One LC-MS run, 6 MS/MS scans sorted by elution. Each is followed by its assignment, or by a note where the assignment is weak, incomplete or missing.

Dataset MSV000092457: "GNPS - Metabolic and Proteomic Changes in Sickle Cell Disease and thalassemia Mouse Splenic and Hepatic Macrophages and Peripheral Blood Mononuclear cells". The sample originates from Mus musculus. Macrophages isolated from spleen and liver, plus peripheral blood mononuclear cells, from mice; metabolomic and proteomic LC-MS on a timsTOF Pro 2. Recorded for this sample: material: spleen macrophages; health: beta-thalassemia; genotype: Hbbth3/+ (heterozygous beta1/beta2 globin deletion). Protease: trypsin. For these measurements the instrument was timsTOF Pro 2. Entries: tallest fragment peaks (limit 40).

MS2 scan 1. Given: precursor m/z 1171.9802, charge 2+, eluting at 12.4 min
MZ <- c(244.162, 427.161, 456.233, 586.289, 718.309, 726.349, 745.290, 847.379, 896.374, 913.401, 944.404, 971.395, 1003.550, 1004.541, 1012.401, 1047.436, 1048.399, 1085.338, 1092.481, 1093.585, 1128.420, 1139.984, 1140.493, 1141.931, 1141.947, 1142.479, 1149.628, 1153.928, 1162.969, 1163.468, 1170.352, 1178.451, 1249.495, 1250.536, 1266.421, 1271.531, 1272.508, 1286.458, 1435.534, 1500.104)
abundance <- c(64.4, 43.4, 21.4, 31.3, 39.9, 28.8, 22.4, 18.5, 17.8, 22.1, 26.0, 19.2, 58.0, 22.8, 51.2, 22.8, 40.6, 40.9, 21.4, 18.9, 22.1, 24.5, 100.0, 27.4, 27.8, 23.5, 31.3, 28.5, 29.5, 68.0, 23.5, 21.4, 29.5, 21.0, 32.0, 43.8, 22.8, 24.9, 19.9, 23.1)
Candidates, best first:
1. VPQDNPQEEEDSGM[Oxidation]GEEPDPK 60%
Fragment matches:
* 244.162 = y2
* 1435.534 = y13
* 1139.984 = prec-CH4SO^2
* 1162.969 = prec-H2O^2
* 1163.468 = prec-NH3^2

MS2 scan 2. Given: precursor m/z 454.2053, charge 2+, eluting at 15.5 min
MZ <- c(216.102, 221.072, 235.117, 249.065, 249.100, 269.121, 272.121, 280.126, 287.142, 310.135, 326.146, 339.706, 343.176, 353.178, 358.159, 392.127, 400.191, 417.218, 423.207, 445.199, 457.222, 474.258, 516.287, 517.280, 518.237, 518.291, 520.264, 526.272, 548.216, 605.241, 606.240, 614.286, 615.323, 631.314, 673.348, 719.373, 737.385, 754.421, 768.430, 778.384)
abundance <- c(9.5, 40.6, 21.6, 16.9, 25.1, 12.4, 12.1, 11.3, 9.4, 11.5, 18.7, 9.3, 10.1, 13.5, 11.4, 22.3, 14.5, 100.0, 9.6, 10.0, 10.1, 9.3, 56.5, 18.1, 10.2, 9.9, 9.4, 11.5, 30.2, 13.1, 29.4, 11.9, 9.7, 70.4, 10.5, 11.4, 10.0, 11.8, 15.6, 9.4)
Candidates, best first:
1. [Gln->pyro-Glu]-QHSDPGGAR 90%
Fragment matches:
* 249.100 = b2
* 548.216 = b5
* 605.241 = b6
* 343.176 = y4-NH3
* 445.199 = prec-H2O^2

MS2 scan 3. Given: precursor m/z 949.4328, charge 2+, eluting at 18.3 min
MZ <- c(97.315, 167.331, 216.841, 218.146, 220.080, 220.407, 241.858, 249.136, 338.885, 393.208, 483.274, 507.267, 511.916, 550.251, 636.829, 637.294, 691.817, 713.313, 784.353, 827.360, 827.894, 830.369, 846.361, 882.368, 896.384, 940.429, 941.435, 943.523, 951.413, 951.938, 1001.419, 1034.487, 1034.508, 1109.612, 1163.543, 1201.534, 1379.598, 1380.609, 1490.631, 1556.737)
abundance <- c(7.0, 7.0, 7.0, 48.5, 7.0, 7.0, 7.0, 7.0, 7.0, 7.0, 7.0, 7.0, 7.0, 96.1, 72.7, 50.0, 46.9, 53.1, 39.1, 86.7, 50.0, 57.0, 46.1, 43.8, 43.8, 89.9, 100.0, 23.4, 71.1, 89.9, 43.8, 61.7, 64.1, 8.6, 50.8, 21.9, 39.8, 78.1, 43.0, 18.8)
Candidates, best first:
1. FGNSLDTEHISSSGQYR 90%
Fragment matches:
* 784.353 = y7
* 1034.508 = y9
* 1163.543 = y10
* 1379.598 = y12
* 1001.419 = b9
* 1201.534 = b11
* 846.361 = b8-H2O
* 940.429 = prec-H2O^2

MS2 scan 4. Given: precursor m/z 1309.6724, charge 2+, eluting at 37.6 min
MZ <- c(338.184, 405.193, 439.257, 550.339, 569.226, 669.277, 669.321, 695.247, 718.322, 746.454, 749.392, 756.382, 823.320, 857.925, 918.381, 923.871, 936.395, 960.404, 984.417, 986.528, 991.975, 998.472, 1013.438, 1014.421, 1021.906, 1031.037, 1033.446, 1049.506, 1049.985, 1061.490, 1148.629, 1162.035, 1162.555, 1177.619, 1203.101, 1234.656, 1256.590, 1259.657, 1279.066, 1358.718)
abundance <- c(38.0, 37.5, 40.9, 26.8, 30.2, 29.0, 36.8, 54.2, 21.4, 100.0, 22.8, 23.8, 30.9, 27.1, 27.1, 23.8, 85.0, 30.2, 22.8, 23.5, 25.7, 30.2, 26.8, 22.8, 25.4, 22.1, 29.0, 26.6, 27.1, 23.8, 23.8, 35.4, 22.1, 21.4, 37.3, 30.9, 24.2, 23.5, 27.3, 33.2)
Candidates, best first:
1. AAASLGDTLSEQQLGDSDIPVIVYR 60%
Fragment matches:
* 338.184 = y2
* 550.339 = y4
* 746.454 = y6
* 1203.101 = y22^2
* 857.925 = y15-NH3^2
* 669.321 = b8-H2O
* 998.472 = b11-H2O

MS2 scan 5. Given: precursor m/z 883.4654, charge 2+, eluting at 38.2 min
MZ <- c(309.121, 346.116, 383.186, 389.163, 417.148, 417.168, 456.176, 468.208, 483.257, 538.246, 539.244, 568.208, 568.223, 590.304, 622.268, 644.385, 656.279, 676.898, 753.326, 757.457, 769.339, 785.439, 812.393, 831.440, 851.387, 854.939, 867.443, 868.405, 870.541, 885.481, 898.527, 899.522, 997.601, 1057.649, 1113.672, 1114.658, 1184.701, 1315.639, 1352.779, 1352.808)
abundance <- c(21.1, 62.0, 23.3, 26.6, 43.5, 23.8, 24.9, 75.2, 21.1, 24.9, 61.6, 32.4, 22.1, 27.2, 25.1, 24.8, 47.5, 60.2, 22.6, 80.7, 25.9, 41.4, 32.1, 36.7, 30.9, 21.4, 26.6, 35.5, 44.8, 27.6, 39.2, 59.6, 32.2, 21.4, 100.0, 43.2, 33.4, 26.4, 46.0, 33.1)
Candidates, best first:
1. [Gln->pyro-Glu]-QLDQAETVLEPDVVVK 90%
Fragment matches:
* 785.439 = y7
* 898.527 = y8
* 997.601 = y9
* 468.208 = b4
* 539.244 = b5
* 769.339 = b7
* 868.405 = b8
* 851.387 = b8-NH3

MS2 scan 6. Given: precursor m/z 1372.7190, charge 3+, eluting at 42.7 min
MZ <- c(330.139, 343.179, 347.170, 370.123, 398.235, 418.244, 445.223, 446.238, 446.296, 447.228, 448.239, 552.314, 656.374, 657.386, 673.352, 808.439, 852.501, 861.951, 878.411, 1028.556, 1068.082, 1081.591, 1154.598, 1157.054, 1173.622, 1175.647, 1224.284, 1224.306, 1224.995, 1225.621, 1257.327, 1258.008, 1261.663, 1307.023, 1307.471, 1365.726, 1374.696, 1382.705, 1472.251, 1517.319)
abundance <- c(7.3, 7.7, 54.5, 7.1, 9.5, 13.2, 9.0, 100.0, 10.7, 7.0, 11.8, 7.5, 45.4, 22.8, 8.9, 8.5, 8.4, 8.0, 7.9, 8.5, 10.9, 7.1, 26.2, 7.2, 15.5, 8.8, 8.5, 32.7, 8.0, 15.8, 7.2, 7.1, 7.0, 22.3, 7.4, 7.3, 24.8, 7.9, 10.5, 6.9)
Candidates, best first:
1. AQFVPLPVSVSVEFAVAATDC[Carbamidomethyl]IAKEVVDPTKC[Carbamidomethyl]NLLAEK 60%
Fragment matches:
* 1173.622 = y10
* 1257.327 = y35^3
* 347.170 = b3
* 446.238 = b4
* 656.374 = b6
* 852.501 = b8
* 1472.251 = b28^2
* 330.139 = b3-NH3
* 418.244 = a4